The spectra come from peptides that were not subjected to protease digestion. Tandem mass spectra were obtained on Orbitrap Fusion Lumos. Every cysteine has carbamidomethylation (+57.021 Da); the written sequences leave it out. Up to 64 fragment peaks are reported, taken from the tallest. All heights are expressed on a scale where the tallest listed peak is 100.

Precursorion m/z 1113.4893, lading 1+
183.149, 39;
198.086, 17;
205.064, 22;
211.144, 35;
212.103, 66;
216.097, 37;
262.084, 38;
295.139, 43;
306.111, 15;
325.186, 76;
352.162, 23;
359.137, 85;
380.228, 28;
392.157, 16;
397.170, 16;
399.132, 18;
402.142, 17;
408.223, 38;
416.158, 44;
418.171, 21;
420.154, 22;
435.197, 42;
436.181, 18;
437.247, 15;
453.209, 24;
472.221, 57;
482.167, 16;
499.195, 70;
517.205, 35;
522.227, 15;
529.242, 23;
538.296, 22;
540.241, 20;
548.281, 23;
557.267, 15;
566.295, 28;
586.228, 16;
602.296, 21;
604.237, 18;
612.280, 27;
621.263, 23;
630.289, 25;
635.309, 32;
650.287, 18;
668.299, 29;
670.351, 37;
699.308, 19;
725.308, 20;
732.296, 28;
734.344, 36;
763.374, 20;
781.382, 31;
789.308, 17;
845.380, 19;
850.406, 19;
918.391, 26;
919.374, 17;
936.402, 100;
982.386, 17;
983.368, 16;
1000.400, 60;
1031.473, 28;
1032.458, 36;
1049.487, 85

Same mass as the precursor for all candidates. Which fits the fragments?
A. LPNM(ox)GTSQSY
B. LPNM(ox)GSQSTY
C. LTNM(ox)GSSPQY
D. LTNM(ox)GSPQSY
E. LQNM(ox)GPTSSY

Candidate A, LPNM(ox)GTSQSY.

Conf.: 98%
Peak labels: {"y9-64": 936.402, "internal PNM(ox)": 359.137, "p-64": 1049.487, "b3": 325.186, "y9": 1000.400, "b4": 472.221, "internal PNM(ox)G": 416.158, "a2": 183.149, "b4-64": 408.223, "internal PNM(ox)GT": 517.205, "b2": 211.144, "b8-64": 781.382, "b6-64": 566.295, "b6-18": 612.280, "b6": 630.289, "b5": 529.242, "internal NM(ox)GT": 420.154, "a6": 602.296, "y7-64": 725.308, "b7-18": 699.308, "b8": 845.380, "internal PNM(ox)GTS": 604.237, "y9-18": 982.386, "y7": 789.308, "y3": 397.170, "y9-17": 983.368, "internal M(ox)GT": 306.111}